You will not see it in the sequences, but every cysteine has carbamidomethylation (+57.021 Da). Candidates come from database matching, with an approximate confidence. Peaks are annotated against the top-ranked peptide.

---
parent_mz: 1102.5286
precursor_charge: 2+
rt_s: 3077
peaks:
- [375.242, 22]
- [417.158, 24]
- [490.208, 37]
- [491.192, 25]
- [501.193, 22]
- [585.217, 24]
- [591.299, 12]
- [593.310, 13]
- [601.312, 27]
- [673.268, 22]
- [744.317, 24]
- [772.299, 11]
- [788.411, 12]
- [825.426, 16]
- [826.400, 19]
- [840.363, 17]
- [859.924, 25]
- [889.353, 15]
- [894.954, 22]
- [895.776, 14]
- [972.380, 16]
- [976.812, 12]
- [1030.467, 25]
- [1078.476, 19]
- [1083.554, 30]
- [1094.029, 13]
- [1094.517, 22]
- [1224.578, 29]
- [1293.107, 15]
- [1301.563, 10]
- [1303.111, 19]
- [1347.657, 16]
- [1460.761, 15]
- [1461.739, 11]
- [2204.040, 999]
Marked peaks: 591.299 (y5); 1347.657 (y12); 1460.761 (y13 +L); 417.158 (b4); 673.268 (b7 +AGQ); 744.317 (b8 +A); 840.363 (b9-NH3); 1224.578 (b13-H2O); 1094.029 (p-NH3++); 2204.040 (p)
ID: ATDEAGQALLNTGHYASEEVK
Certainty: 90%
Molecular formula: C93H146N26O36; Observed mass: 2203.043 Da; Order not shown by the fragments: A1-E4, A5-Q7, L10-A16, S17-K21

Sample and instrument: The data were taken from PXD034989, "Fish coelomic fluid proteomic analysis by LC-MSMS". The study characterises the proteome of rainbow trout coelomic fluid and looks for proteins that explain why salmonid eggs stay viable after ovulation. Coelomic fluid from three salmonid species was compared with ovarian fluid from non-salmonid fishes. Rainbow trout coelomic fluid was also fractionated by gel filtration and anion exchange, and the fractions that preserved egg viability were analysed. Enzyme: trypsin. For these measurements the instrument was timsTOF Pro.